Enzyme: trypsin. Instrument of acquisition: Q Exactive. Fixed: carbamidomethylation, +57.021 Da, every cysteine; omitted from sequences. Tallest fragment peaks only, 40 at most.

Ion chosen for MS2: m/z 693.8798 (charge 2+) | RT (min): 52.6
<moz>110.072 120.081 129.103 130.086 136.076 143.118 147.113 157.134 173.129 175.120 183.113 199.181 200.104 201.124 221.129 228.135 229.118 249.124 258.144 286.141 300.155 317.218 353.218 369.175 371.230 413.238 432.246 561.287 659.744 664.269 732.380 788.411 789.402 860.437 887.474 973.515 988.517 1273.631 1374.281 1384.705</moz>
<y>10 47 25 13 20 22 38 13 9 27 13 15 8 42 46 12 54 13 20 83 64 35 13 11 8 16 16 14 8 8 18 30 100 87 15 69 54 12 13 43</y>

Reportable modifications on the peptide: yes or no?
None.

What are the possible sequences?
#1 IDGLTVNLEDGIK (99%)

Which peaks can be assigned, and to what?
y1 at 147.11 | y3 at 317.22 | y4 at 432.25 | y5 at 561.29 | y7 at 788.41 | y8 at 887.47 | y9 at 988.52 | b2 at 229.12 | b3 at 286.14 | y1-H2O at 129.10 | y1-NH3 at 130.09 | a2 at 201.12 | a3 at 258.14 | GLTV internal at 371.23

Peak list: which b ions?
b2 and b3.